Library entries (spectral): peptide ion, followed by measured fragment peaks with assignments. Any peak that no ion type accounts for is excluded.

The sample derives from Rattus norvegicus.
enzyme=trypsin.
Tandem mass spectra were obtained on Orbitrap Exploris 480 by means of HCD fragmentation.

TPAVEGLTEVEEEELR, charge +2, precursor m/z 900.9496
141.103(3) int(PA-CO)
169.097(12) int(PA)
171.113(28) a2
175.119(9) y1
199.108(30) b2
242.151(2) a3
252.134(10) b3-H2O
268.166(14) int(PAV)
270.145(73) b3
288.203(9) y2
341.219(24) a4
351.202(8) b4-H2O
369.213(39) b4
397.207(12) int(PAVE)
401.204(3) int(EGLT)
417.246(6) y3
454.230(3) int(PAVEG)
470.262(6) a5
480.246(10) b5-H2O
498.256(26) b5
537.268(6) b6-H2O
546.288(7) y4
555.278(12) b6
567.315(5) int(PAVEGL)
640.368(10) a7
650.352(9) b7-H2O
668.362(14) b7
675.331(11) y5
751.401(4) b8-H2O
769.412(6) b8
804.372(21) y6
841.416(5) y15-H2O++
850.423(21) y15++
880.442(4) b9-H2O
891.941(15) p-H2O++
898.456(4) b9
903.441(26) y7
997.519(4) b10
1014.467(3) y8-H2O
1032.485(29) y8
1115.517(5) y9-H2O
1133.532(83) y9
1246.616(23) y10
1285.624(4) y11-H2O
1303.638(98) y11
1414.677(11) y12-H2O
1415.662(7) y12-NH3
1432.682(100) y12
1531.750(31) y13
1602.784(22) y14
Chance of being right: 0.99

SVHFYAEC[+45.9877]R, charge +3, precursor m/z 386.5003
110.071(77) H immonium
120.081(100) F immonium
136.076(67) Y immonium
158.093(13) y1-NH3
159.112(44) a2
175.119(80) y1
187.108(27) b2
201.087(25) int(AE)
285.133(15) int(HF)
306.156(10) b3-H2O
324.117(47) y2
324.166(31) b3
435.147(15) y3-H2O
453.157(44) y3
471.232(18) b4
486.191(44) y7++
524.195(31) y4
634.303(10) b5
687.264(10) y5
834.331(13) y6
Chance of being right: 0.99